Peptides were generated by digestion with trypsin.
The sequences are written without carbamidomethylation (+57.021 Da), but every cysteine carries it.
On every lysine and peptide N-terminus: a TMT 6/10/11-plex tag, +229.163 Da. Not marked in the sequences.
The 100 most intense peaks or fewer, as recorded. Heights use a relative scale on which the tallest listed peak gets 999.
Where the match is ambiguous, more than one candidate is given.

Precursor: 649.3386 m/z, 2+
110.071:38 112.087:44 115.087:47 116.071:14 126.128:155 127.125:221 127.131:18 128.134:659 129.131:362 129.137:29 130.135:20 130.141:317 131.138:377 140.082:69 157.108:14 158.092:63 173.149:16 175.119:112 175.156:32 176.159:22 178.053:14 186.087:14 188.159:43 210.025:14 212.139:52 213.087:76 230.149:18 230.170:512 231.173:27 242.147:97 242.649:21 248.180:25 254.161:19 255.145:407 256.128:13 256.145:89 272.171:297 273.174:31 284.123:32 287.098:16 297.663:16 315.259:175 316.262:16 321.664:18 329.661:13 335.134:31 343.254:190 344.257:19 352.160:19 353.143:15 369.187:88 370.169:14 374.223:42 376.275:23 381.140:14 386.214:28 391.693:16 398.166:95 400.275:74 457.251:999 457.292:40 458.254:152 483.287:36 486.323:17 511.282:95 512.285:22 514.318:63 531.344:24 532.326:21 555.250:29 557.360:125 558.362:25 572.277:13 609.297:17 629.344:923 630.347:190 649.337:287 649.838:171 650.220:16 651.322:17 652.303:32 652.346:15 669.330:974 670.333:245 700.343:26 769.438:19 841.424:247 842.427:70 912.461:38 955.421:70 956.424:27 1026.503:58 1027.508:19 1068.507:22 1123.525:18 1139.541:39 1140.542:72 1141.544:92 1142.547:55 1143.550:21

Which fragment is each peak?
175.119: y1, 272.171: y2, 386.214: y3, 457.251: y4, 572.277: y5, 669.330: y6, 955.421: y10, 343.254: b1, 400.275: b2, 457.292: b3, 514.318: b4, 629.344: b5, 841.424: b7, 912.461: b8, 1026.503: b9, 157.108: y1-H2O, 158.092: y1-NH3, 254.161: y2-H2O, 255.145: y2-NH3, 369.187: y3-NH3, 555.250: y5-NH3, 651.322: y6-H2O, 652.303: y6-NH3, 315.259: a1, 486.323: a4, 649.337: prec++, 186.087: AN internal, 213.087: DP internal, 284.123: PDA internal, 287.098: GGGD internal, 398.166: PDAN internal, 112.087: immonium R-NH3, 230.170: intact tag, 126.128: reporter, 127.125: reporter, 127.131: reporter, 128.134: reporter, 129.131: reporter, 129.137: reporter, 130.135: reporter, 130.141: reporter, 131.138: reporter, 231.173: intact tag isotope, 273.174: y2 isotope, 316.262: a1 isotope, 344.257: b1 isotope, 458.254: y4 isotope, 630.347: b5 isotope, 649.838: prec++ isotope, 670.333: y6 isotope, 842.427: b7 isotope, 956.424: y10 isotope, 1027.508: b9 isotope

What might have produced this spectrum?
1. LGGGDPDANPR (confidence 0.99)